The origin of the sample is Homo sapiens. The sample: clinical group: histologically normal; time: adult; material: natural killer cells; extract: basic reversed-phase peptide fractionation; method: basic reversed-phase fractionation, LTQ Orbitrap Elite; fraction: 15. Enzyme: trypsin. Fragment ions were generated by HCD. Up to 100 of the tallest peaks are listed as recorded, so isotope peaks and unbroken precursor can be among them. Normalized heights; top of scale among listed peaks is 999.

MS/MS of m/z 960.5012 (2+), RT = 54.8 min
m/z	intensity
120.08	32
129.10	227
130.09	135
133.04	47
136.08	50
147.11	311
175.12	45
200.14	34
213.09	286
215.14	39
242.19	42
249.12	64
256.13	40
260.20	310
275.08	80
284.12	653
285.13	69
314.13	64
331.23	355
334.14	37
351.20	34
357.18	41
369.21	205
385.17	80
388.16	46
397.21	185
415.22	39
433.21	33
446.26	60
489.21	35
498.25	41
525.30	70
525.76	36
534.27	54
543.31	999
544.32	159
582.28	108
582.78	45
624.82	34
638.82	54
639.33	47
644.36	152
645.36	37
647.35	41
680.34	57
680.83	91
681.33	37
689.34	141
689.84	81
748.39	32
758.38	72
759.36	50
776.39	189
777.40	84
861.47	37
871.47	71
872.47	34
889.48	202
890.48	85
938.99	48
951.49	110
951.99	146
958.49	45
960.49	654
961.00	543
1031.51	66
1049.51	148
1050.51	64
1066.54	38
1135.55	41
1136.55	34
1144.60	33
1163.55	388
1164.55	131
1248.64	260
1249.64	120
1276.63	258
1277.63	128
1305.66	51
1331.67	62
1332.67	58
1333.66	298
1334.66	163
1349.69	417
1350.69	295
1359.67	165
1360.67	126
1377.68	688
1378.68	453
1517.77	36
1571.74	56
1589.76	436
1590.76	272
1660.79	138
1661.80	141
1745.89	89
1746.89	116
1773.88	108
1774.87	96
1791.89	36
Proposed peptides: {"EFTRLEIC(+57.02)NLTPDALK": "99%"}
Molecular formula: C84H138N22O27S
Explained intensity: 89%
From protein: Calpain-1 catalytic subunit (CAPN1, P07384)
Organism: Homo sapiens
Precursor neutral mass: 1918.988 Da
Stretches of unproven order: E1-R4
Peak identities: 147.11 -> y1, 260.20 -> y2, 331.23 -> y3, 446.26 -> y4, 543.31 -> y5, 644.36 -> y6, 1031.51 -> y9, 1144.60 -> y10, 534.27 -> b4, 647.35 -> b5, 776.39 -> b6, 889.48 -> b7, 1049.51 -> b8, 1163.55 -> b9, 582.28 -> b9(2+), 1276.63 -> b10, 638.82 -> b10(2+), 1377.68 -> b11, 689.34 -> b11(2+), 1589.76 -> b13, 1660.79 -> b14, 1773.88 -> b15, 129.10 -> y1-H2O, 130.09 -> y1-NH3, 242.19 -> y2-H2O, 525.30 -> y5-H2O, 758.38 -> b6-H2O, 759.36 -> b6-NH3, 871.47 -> b7-H2O, 1359.67 -> b11-H2O, 680.34 -> b11-H2O(2+), 680.83 -> b11-NH3(2+), 1571.74 -> b13-H2O, 249.12 -> a2, 748.39 -> a6, 1135.55 -> a9, 1248.64 -> a10, 1349.69 -> a11, 1745.89 -> a15, 951.49 -> p-H2O(2+), 951.99 -> p-NH3(2+), 960.49 -> p(2+), 213.09 -> internal PD, 215.14 -> internal LT, 275.08 -> internal C(+57.02)N, 284.12 -> internal PDA, 314.13 -> internal TPD, 385.17 -> internal TPDA, 388.16 -> internal IC(+57.02)N, 397.21 -> internal PDAL, 489.21 -> internal C(+57.02)NLT, 120.08 -> immonium F, 133.04 -> immonium C(cam), 285.13 -> internal PDA+i, 544.32 -> y5+i, 582.78 -> b9(2+)+i, 639.33 -> b10(2+)+i, 645.36 -> y6+i, 681.33 -> b11-NH3(2+)+i, 689.84 -> b11(2+)+i, 777.40 -> b6+i, 872.47 -> b7-H2O+i, 890.48 -> b7+i, 961.00 -> p(2+)+i, 1050.51 -> b8+i, 1136.55 -> a9+i, 1164.55 -> b9+i, 1249.64 -> a10+i, 1277.63 -> b10+i, 1350.69 -> a11+i, 1360.67 -> b11-H2O+i, 1378.68 -> b11+i, 1590.76 -> b13+i, 1661.80 -> b14+i, 1746.89 -> a15+i, 1774.87 -> b15+i